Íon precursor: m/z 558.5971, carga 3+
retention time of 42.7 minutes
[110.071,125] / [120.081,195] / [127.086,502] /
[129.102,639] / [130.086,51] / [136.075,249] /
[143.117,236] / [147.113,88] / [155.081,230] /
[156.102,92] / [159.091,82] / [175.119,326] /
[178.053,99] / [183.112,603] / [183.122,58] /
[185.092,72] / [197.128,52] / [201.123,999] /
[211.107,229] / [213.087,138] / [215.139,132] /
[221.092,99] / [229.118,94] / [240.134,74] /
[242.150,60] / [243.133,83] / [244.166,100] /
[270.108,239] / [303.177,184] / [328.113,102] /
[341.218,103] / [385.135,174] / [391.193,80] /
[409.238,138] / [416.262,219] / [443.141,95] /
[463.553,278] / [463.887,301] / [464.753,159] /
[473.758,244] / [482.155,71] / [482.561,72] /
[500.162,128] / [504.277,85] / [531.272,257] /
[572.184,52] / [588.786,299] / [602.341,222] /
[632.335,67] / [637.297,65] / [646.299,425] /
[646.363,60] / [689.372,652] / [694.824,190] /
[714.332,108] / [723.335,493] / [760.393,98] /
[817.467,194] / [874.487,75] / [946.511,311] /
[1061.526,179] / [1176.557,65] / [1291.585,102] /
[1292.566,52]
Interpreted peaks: 175.119 y1 +R | 303.177 y2 +Q | 416.262 y3 +L | 602.341 y4 +W | 689.372 y5 +S | 817.467 y6 +K | 409.238 y6++ | 946.511 y7 +E | 473.758 y7++ | 1061.526 y8 +D | 531.272 y8++ | 1176.557 y9 +D | 588.786 y9++ | 1291.585 y10 +D | 646.299 y10++ | 694.824 y11++ +P | 463.553 y11+++ | 723.335 y12++ +G | 482.561 y12+++ | 229.118 b2 +EV | 464.753 y7-H2O++ | 637.297 y10-H2O++ | 714.332 y12-H2O++ | 211.107 b2-H2O | 201.123 a2 | 127.086 int. GP-CO | 155.081 int. GP | 185.092 int. PD-CO | 213.087 int. PD | 242.150 int. LQ | 270.108 int. GPD | 328.113 int. PDD | 385.135 int. GPDD | 443.141 int. PDDD | 572.184 int. PDDDE | 159.091 imm(W) | 463.887 y11+++ M+1
Possible identities:
  EVGPDDDEKSWLQR | 0.99
Modified residues: none
Chemical formula: C71H108N20O27
Theoretical neutral mass: 1672.7693 Da
Precursor mass error: +0.1 ppm
Bond coverage: 12 of 13
Observed mass: 1672.769 Da
Cleavage: one end was not made by the enzyme
Order not shown by the fragments: E1-V2

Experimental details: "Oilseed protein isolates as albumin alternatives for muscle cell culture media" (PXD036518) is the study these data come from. Sample conditions: organism: Glycine max; material: soybean protein isolate; extract: alkaline extraction, acid precipitation, soluble at pH 7.2, ultrafiltration 3 kDa. Proteolysis: trypsin. Acquisition: HCD on Orbitrap Exploris 480.